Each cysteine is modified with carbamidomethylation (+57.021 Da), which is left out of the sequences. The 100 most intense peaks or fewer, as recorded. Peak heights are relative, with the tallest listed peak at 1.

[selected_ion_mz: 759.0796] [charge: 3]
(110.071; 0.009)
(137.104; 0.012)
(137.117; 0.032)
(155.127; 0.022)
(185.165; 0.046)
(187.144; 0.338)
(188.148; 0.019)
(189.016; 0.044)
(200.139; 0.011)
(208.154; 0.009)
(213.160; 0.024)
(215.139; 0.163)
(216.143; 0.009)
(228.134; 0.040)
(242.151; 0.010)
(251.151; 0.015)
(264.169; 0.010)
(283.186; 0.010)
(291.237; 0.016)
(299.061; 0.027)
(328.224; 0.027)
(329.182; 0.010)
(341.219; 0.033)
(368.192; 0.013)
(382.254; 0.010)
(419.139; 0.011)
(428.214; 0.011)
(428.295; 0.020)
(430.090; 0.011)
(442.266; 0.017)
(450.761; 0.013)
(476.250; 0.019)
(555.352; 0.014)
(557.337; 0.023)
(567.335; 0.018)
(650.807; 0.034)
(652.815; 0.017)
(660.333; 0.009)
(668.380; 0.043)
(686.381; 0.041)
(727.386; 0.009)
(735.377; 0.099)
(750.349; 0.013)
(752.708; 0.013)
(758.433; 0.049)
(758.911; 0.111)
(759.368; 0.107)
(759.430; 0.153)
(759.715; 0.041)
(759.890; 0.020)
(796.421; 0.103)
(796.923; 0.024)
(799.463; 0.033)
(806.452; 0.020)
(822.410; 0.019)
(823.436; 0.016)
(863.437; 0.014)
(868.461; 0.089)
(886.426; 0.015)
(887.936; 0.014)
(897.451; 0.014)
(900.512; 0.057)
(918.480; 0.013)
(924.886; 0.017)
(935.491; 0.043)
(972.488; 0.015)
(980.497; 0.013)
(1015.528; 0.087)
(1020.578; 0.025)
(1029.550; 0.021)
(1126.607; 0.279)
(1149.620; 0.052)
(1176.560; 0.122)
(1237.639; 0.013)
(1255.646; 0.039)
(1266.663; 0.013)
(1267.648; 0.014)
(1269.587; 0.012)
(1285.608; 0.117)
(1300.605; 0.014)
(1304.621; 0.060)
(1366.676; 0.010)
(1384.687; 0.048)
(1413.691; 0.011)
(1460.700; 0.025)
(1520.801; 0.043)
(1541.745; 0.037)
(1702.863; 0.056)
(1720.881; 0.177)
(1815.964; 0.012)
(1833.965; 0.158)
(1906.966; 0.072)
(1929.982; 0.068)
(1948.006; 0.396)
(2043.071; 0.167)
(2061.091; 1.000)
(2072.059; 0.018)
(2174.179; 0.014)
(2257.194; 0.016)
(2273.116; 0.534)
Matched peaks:
- 155.127: y(1)
- 291.237: y(2)
- 428.295: y(3)
- 557.337: y(4)
- 686.381: y(5)
- 799.463: y(6)
- 900.512: y(7)
- 450.761: y(7) 2+
- 1029.550: y(8)
- 1126.607: y(9)
- 1255.646: y(10)
- 1384.687: y(11)
- 1520.801: y(12)
- 796.421: y(13) 2+
- 1720.881: y(14)
- 1833.965: y(15)
- 1948.006: y(16)
- 2061.091: y(17)
- 2174.179: y(18)
- 215.139: b(2)
- 328.224: b(3)
- 442.266: b(4)
- 555.352: b(5)
- 1020.578: b(9)
- 1149.620: b(10)
- 137.117: y(1)-H2O
- 1237.639: y(10)-H2O
- 1366.676: y(11)-H2O
- 1702.863: y(14)-H2O
- 1815.964: y(15)-H2O
- 1929.982: y(16)-H2O
- 2043.071: y(17)-H2O
- 187.144: a(2)
- 200.139: int. LN-CO
- 208.154: int. AK(+8.01)
- 228.134: int. LN
- 341.219: int. ILN
- 428.214: int. NLEA
- 110.071: immonium H
- 188.148: a(2) iso1
- 216.143: b(2) iso1
- 796.923: y(13) 2+ iso1
What it could be:
- TILNLEAK(+8.01)EEPETIEEHK(+8.01)K(+8.01) - confident
Mods: a heavy SILAC label on K8, a heavy SILAC label on K18 and a heavy SILAC label on K19; Formula: C80[13C]18H163N19[15N]6O35; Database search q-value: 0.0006; Order not fixed by the main ion series: none

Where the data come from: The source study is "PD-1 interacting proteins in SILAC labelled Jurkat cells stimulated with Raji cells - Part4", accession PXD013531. Taxonomy: Homo sapiens. The study identifies proteins that interact with PD-1 in Jurkat T cells expressing Twin-Strep-tagged PD-1 after contact with SILAC heavy-labelled Raji B cells, expressing or lacking PD-L1, that present the superantigen SEE. Cells were analysed before stimulation and after 2 min of stimulation, in three independent replicates. Experimental condition: strain: Jurkat T cells with heavy-labelled Raji B cells; material: PD-1-OST affinity-purified complexes from cell lysate; extract: Strep-Tactin affinity purification. Protease: trypsin. Instrument: Orbitrap Fusion Lumos. Multiply charged fragments may be listed at their singly charged m/z, since the data were charge-deconvoluted.